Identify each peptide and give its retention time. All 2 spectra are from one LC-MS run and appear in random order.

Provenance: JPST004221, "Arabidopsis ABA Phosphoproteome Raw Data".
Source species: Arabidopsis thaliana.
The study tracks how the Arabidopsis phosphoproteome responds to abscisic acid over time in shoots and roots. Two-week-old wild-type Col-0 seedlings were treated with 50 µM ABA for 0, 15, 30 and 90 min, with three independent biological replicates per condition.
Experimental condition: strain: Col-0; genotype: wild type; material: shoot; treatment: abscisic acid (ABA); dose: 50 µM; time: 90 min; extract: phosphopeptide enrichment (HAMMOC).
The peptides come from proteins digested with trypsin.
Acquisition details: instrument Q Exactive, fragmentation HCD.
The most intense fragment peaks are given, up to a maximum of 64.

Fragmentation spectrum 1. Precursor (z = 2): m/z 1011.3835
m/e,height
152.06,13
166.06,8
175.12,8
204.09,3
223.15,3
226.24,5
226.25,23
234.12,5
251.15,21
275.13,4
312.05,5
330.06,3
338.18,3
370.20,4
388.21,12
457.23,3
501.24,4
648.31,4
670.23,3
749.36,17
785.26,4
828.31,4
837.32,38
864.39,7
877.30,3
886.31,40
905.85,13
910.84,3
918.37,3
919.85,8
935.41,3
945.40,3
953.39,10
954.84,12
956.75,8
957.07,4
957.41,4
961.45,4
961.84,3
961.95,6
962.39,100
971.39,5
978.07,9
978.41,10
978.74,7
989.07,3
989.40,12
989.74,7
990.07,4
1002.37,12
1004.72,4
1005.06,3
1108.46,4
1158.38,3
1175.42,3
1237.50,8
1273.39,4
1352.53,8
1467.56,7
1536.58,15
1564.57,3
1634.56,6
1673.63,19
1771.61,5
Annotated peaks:
mz,ion
175.12,y1
223.15,a2
251.15,b2
275.13,int(HH)
338.18,y2
370.20,b3-H2O
388.21,b3
457.23,b4-H3PO4
501.24,y3
648.31,y4
670.23,b5
749.36,y5
785.26,b6
837.32,y13-H3PO4++
864.39,y6
877.30,y13-H2O++
886.31,y13++
905.85,y14-H3PO4++
954.84,y14++
962.39,p-H3PO4++
1002.37,p-H2O++
1108.46,y8
1158.38,b9
1175.42,b10-H3PO4
1237.50,y9
1273.39,b10
1352.53,y10
1467.56,y11
1536.58,y12-H3PO4
1634.56,y12
1673.63,y13-H3PO4
1771.61,y13
Call: IHHS[+79.9663]DDEEDDTFYYR
Assignment confidence: high
RT: 41.6 min

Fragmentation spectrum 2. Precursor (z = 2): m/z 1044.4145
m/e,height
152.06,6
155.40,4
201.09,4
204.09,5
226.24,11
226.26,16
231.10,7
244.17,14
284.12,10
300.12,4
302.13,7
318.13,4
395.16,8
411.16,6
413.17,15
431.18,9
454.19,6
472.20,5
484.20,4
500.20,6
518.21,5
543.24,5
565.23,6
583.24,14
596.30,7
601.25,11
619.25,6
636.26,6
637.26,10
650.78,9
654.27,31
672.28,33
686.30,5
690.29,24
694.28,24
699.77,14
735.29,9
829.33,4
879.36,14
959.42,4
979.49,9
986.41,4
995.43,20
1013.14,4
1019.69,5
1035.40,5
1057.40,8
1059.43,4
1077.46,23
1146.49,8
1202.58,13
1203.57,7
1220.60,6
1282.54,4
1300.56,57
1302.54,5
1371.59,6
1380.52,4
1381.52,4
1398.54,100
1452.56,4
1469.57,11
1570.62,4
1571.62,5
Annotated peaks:
mz,ion
201.09,b2
231.10,int(TE)
244.17,y2
284.12,b3-H2O
300.12,int(TES-H2O)
302.13,b3
318.13,int(TES)
411.16,y3
413.17,b4-H2O
431.18,b4
500.20,b5-H2O
518.21,b5
596.30,y6-H3PO4
601.25,b6-H2O
619.25,b6
637.26,y5
650.78,y13-H3PO4++
672.28,b7-H2O
686.30,y14-H3PO4++
690.29,b7
694.28,y6
699.77,y13++
735.29,y14++
829.33,y16++
879.36,y8
979.49,y10-H3PO4
995.43,p-H3PO4++
1035.40,p-H2O++
1077.46,y10
1146.49,y11-H3PO4
1300.56,y13-H3PO4
1371.59,y14-H3PO4
1380.52,y13-H2O
1381.52,y13-NH3
1398.54,y13
1469.57,y14
1570.62,y15
1571.62,y15 M+1
Call: EATESTAPGS[+79.9663]PTGQGPES[+79.9663]PK
Assignment confidence: high
RT: 31.9 min